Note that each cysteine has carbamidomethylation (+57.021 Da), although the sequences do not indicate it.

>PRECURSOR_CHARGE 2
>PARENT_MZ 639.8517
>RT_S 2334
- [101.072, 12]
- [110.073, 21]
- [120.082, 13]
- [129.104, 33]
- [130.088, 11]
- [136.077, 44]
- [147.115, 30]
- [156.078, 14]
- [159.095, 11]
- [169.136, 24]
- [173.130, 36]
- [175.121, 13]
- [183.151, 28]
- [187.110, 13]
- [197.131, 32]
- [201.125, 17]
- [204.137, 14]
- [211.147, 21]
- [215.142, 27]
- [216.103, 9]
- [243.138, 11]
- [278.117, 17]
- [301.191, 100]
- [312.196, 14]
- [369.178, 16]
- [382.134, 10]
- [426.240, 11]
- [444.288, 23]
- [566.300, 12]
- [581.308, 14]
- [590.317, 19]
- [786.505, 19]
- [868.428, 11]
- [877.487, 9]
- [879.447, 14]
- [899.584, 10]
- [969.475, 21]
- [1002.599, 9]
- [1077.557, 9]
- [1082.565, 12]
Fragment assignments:
147.115  y1
204.137  y2
301.191  y3
868.428  y8
969.475  y9
1082.565  y10
590.317  y11^2
197.131  b2
879.447  b8
129.104  y1-H2O
130.088  y1-NH3
187.110  y2-NH3
581.308  y11-H2O^2
169.136  a2
183.151  PL-CO internal
211.147  PL internal
215.142  LT internal
312.196  PLT internal
136.077  immonium Y
Best hit: VPLTSSMYVPGK
How sure: almost certain, 99%
Modifications: none
Molecular formula: C58H95N13O17S
Monoisotopic mass: 1277.6690 Da
Backbone bonds with an ion: 8 of 11
Species: Homo sapiens
Specificity: one end was not made by the enzyme
Stretches of unproven order: S5-Y8

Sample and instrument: Derived from Homo sapiens. Conditions of this sample: strain: HK-2; material: cells; treatment: sodium oxalate. Digest: trypsin. The peptide ions were fragmented by HCD; the mass spectrometer was Q Exactive.